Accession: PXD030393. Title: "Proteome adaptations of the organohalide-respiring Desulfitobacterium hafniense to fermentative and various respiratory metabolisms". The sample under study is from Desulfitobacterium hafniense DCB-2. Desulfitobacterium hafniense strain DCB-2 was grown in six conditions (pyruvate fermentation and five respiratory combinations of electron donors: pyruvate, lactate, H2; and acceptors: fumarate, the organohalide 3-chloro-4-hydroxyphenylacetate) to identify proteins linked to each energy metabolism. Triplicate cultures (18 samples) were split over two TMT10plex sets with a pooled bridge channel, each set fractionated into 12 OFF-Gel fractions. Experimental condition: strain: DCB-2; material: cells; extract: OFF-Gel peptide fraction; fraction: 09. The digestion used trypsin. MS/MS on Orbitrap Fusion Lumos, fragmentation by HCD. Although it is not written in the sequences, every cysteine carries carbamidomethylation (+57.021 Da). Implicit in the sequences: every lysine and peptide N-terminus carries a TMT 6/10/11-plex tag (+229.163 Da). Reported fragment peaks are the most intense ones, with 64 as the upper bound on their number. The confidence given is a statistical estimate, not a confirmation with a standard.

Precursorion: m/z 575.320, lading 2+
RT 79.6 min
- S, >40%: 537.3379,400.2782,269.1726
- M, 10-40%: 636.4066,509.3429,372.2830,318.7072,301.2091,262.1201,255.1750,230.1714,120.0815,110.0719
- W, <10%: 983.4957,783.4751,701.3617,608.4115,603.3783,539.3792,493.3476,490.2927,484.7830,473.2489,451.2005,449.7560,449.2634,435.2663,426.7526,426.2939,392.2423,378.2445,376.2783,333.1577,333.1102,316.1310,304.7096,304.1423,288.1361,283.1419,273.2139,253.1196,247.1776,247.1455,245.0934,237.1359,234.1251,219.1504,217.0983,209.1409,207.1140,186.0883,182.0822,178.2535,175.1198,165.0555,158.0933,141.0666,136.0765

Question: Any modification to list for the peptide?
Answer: None.

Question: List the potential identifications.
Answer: AVHVFNAY
Estimated confidence: high, 99%
Other candidates: none

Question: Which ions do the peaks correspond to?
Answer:
m/z 537.3379: b3
m/z 400.2782: b2
m/z 110.0719: imm H
m/z 301.2091: b1
m/z 318.7072: b4 2+
m/z 509.3429: a3
m/z 120.0815: imm F
m/z 372.2830: a2
m/z 636.4066: b4
m/z 230.1714: cleaved tag
m/z 262.1201: int FN
m/z 182.0822: y1
m/z 449.2634: b6 2+
m/z 158.0933: int NA-CO
m/z 273.2139: a1
m/z 136.0765: imm Y
m/z 392.2423: b5 2+
m/z 608.4115: a4
m/z 186.0883: int NA
m/z 219.1504: int VF-CO
m/z 253.1196: y2
m/z 237.1359: int VH
m/z 333.1577: int FNA
m/z 247.1455: int VF
m/z 783.4751: b5
m/z 209.1409: int VH-CO
m/z 234.1251: int FN-CO
m/z 484.7830: b7 2+

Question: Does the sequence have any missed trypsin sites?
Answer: There are none.

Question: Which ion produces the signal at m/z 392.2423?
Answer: The ion b5 2+ accounts for m/z 392.2423: the first 5 residues (AVHVF), charge 2+.